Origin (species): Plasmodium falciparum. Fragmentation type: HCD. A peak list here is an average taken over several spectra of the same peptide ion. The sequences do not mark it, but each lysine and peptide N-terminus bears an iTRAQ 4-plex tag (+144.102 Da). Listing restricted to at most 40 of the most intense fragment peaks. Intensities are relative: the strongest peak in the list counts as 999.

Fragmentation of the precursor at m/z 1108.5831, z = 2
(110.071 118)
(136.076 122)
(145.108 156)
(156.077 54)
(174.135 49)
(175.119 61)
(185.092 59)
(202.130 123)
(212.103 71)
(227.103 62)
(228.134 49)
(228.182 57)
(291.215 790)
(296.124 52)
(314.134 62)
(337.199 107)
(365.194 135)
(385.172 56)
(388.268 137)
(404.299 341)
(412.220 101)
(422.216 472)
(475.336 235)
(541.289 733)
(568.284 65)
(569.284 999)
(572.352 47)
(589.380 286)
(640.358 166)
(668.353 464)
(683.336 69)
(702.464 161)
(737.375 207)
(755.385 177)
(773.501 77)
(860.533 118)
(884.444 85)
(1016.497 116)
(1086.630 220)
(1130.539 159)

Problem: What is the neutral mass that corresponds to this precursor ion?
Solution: First m/z − 1.00728, then × 2: 2215.152 Da.

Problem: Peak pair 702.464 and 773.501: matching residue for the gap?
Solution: The two peaks differ by 71.037; this matches alanine (A), residue mass 71.037.

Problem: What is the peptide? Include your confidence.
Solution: GYGFVSFNNPESALNAIK
How sure: 0.99
Runners-up: none

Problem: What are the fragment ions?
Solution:
ion	m/z
y1+	291.215
y2+	404.299
y3+	475.336
y4+	589.380
y5+	702.464
y6+	773.501
y7+	860.533
y9+	1086.630
b1+	202.130
b2+	365.194
b3+	422.216
b4+	569.284
b5+	668.353
b6+	755.385
b8+	1016.497
b9+	1130.539
y4-NH3+	572.352
b6-H2O+	737.375
b7-H2O+	884.444
a1+	174.135
a2+	337.199
a4+	541.289
a5+	640.358
int. NP	212.103
int. PE	227.103
int. LN	228.134
int. PES-H2O	296.124
int. PES	314.134
int. PESA	385.172
Imm-Y	136.076
whole tag	145.108

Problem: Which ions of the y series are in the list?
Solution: y1, y2, y3, y4, y5, y6, y7 and y9.

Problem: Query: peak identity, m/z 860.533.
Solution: Peak at m/z 860.533, assigned y7+: the last 7 residues (SALNAIK), charge 1+.

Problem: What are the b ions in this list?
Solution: b1, b2, b3, b4, b5, b6, b8 and b9.